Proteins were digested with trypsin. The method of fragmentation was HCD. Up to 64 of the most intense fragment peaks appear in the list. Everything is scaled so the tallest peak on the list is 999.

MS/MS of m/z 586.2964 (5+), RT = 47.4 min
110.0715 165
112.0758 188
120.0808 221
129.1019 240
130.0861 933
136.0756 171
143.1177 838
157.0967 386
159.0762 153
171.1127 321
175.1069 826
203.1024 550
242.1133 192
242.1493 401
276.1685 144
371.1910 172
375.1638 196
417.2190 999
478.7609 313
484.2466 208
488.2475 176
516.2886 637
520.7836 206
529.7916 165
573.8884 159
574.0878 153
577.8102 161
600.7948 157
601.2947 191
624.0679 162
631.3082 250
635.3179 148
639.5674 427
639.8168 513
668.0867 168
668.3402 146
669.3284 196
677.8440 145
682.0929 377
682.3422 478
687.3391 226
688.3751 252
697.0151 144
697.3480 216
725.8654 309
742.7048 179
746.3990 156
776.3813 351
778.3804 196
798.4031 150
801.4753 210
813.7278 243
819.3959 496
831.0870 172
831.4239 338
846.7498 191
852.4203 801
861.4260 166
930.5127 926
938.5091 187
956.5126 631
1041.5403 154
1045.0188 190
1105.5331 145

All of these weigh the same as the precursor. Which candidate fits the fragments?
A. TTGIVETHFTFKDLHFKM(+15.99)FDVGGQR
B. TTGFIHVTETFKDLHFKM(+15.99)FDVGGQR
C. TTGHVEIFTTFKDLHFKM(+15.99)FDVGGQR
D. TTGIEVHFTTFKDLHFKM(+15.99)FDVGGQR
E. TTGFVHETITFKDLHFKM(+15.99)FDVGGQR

A; TTGIVETHFTFKDLHFKM(+15.99)FDVGGQR. Series b and y, matched ions: 15 for A, 10 for B, 10 for C, 12 for D and 10 for E.

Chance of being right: 99%
Assigned peaks: imm. H 110.07, imm. F 120.08, a2 175.11, b2 203.10, b3-H2O 242.11, y4 417.22, y12 3+ 484.25, y5 516.29, y10 2+ 600.79, y10 2+ M+1 601.29, y6 631.31, y11 2+ 669.33, y17 3+ 697.02, y17 3+ M+1 697.35, y12 2+ 725.87, y18 3+ 742.70, y19 3+ 776.38, y7 778.38, y20 3+ 819.40, y21 3+ 852.42, y8-CH4SO 861.43, y17 2+ 1045.02